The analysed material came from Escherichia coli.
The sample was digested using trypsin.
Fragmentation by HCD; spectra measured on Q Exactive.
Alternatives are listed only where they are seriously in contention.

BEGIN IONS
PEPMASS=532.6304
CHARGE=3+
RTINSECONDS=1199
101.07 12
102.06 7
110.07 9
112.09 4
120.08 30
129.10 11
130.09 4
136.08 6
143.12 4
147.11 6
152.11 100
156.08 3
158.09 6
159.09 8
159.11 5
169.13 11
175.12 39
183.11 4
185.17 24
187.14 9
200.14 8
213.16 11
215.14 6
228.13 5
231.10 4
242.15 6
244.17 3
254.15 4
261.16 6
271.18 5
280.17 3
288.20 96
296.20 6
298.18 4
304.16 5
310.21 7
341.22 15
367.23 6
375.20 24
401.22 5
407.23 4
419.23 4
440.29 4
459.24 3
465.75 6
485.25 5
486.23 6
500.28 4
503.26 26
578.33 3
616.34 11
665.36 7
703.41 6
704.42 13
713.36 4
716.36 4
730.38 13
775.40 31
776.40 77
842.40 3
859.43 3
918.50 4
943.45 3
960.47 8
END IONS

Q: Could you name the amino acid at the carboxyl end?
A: Residue: arginine (R).

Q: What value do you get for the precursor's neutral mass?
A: 1594.869 Da, found by subtracting 1.00728 from the m/z and multiplying the difference by 3.

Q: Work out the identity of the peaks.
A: {"175.12": "y_1+ +R", "304.16": "y_2+ +E", "375.20": "y_3+ +A", "503.26": "y_4+ +Q", "616.34": "y_5+ +L", "730.38": "y_6+ +N", "859.43": "y_7+ +E", "960.47": "y_8+ +T", "419.23": "y_10+++ +VK[Crotonyl]", "213.16": "b_2+ +VL", "341.22": "b_3+ +Q", "440.29": "b_4+ +V", "158.09": "y_1-NH3+", "485.25": "y_4-H2O+", "486.23": "y_4-NH3+", "713.36": "y_6-NH3+", "842.40": "y_7-NH3+", "943.45": "y_8-NH3+", "185.17": "a_2+", "101.07": "Q immonium", "102.06": "E immonium", "112.09": "R-NH3 immonium"}

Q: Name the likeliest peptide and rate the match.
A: VLQVK[Crotonyl]TENLQAER
Confidence: 0.99